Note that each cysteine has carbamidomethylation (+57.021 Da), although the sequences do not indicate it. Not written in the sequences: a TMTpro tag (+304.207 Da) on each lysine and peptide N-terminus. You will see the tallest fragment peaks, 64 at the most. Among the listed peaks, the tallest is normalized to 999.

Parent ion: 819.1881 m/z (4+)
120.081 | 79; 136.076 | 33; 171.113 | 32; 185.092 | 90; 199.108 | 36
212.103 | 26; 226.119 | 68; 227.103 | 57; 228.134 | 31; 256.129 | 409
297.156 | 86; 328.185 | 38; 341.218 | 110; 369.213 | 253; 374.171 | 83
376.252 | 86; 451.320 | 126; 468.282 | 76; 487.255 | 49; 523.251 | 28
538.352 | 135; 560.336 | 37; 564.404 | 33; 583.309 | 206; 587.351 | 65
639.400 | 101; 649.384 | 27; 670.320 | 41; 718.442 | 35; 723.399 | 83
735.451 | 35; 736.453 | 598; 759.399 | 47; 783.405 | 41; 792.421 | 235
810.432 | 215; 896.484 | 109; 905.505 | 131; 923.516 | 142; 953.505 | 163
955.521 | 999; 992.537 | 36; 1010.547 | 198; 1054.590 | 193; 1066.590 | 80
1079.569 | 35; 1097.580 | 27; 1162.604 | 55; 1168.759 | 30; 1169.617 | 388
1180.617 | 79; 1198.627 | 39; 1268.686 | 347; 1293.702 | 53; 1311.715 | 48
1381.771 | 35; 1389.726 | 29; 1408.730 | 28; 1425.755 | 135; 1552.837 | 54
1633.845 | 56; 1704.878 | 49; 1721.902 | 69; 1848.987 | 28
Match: APSYSISSTLNPQAPEFILGCPTSK [99%]
Modifications: only the fixed ones
Theoretical neutral mass: 3272.7248 Da
Bond coverage: 18 of 24
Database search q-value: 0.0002
Protein match: Ubiquitin carboxyl-terminal hydrolase 10 (Usp10, Q3KR59)
Taxon: Rattus norvegicus
Order not shown by the fragments: P2-S3, P12-A14, P15-I18
Fragment annotation:
120.081 | 79 imm. F; 136.076 | 33 imm. Y; 171.113 | 32 int(LG); 185.092 | 90 int(PS); 199.108 | 36 int(PT)
212.103 | 26 int(NP); 226.119 | 68 int(PQ); 227.103 | 57 int(PE); 228.134 | 31 int(LN); 256.129 | 409 none
297.156 | 86 int(PQA); 328.185 | 38 none; 341.218 | 110 none; 369.213 | 253 none; 374.171 | 83 int(PEF)
376.252 | 86 b1; 451.320 | 126 y1; 468.282 | 76 none; 487.255 | 49 int(PEFI); 523.251 | 28 int(PQAPE)
538.352 | 135 y2; 560.336 | 37 b3; 564.404 | 33 none; 583.309 | 206 none; 587.351 | 65 none
639.400 | 101 y3; 649.384 | 27 none; 670.320 | 41 int(PQAPEF); 718.442 | 35 y4-H2O; 723.399 | 83 b4
735.451 | 35 none; 736.453 | 598 y4; 759.399 | 47 none; 783.405 | 41 none; 792.421 | 235 b5-H2O
810.432 | 215 b5; 896.484 | 109 y5; 905.505 | 131 b6-H2O; 923.516 | 142 b6; 953.505 | 163 y6
955.521 | 999 none; 992.537 | 36 b7-H2O; 1010.547 | 198 b7; 1054.590 | 193 none; 1066.590 | 80 y7
1079.569 | 35 b8-H2O; 1097.580 | 27 b8; 1162.604 | 55 none; 1168.759 | 30 none; 1169.617 | 388 none
1180.617 | 79 b9-H2O; 1198.627 | 39 b9; 1268.686 | 347 none; 1293.702 | 53 b10-H2O; 1311.715 | 48 b10
1381.771 | 35 none; 1389.726 | 29 none; 1408.730 | 28 b11-NH3; 1425.755 | 135 b11; 1552.837 | 54 y11
1633.845 | 56 b13-NH3; 1704.878 | 49 b14-NH3; 1721.902 | 69 b14; 1848.987 | 28 y14

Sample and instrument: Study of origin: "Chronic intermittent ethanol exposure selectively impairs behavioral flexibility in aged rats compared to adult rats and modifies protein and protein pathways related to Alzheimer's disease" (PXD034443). Sample: Rattus norvegicus. The sample: material: hippocampus; time: young adult (8 weeks old at start); tmt mix: ethanol gavage and water gavage rats; fraction: 10. The enzyme used for digestion was trypsin. The instrument used was Q Exactive HF.